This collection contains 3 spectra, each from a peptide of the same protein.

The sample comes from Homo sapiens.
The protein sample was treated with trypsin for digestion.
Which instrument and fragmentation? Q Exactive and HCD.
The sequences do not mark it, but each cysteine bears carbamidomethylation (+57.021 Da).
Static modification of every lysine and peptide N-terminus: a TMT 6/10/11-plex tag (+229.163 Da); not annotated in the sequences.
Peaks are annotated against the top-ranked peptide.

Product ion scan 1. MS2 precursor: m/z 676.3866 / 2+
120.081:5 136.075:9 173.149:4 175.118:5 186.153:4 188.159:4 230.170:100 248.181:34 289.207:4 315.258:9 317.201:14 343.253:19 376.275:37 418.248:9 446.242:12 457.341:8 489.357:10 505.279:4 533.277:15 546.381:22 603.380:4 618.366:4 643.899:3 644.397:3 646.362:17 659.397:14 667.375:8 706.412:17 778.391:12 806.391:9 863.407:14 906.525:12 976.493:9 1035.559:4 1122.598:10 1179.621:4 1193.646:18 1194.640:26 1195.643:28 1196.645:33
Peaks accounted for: 376.275 (y1+) | 489.357 (y2+) | 546.381 (y3+) | 706.412 (y4+) | 906.525 (y6+) | 1035.559 (y7+) | 317.201 (b1+) | 446.242 (b2+) | 533.277 (b3+) | 646.362 (b4+) | 806.391 (b5+) | 863.407 (b6+) | 976.493 (b7+) | 289.207 (a1+) | 418.248 (a2+) | 505.279 (a3+) | 618.366 (a4+) | 778.391 (a5+) | 667.375 (precursor-H2O++) | 230.170 (intact tag)
Proposed peptides:
- SESLCGLK - 99%

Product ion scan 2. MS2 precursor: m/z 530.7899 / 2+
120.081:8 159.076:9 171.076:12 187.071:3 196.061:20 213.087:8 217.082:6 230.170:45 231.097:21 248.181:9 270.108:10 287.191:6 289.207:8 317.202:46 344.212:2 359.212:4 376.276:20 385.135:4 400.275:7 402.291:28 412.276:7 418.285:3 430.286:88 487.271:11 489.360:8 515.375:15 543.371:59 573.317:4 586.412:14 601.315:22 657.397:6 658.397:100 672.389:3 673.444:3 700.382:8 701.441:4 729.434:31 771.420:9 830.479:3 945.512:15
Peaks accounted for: 231.097 (y2+) | 317.202 (b1+) | 430.286 (b2+) | 543.371 (b3+) | 658.397 (b4+) | 729.434 (b5+) | 830.479 (b6+) | 945.512 (b7+) | 213.087 (y2-H2O+) | 412.276 (b2-H2O+) | 289.207 (a1+) | 402.291 (a2+) | 515.375 (a3+) | 701.441 (a5+) | 159.076 (internal N(+0.98)A-CO) | 187.071 (internal N(+0.98)A) | 217.082 (internal TD) | 230.170 (intact tag)
Proposed peptides:
- SIIN(+0.98)ATDP - 99%

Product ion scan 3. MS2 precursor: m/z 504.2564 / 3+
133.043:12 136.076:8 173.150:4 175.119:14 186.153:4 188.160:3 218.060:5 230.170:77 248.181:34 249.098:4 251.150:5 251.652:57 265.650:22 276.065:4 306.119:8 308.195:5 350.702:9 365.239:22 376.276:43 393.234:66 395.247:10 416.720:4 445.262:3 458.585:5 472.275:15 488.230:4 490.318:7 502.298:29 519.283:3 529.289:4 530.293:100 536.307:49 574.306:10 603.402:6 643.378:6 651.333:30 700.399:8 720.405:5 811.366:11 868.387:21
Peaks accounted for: 376.276 (y1+) | 536.307 (y2+) | 651.333 (y3+) | 811.366 (y4+) | 868.387 (y5+) | 393.234 (b1+) | 530.293 (b2+) | 265.650 (b2++) | 643.378 (b3+) | 700.399 (b4+) | 350.702 (b4++) | 488.230 (b6++) | 519.283 (y2-NH3+) | 365.239 (a1+) | 502.298 (a2+) | 218.060 (internal GC) | 251.150 (internal HL) | 276.065 (internal CN(+0.98)) | 133.043 (C(cam) immonium) | 136.076 (Y immonium) | 230.170 (intact tag)
Proposed peptides:
- YHLGCN(+0.98)CK - 99%

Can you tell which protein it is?
Metalloproteinase inhibitor 3 (TIMP3, P35625).

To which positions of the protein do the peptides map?
SESLCGLK (87-94), YHLGCNCK (139-146), SIINATDP (204-211).

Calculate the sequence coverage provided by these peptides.
They cover 11% of the protein, 24 of its 211 residues.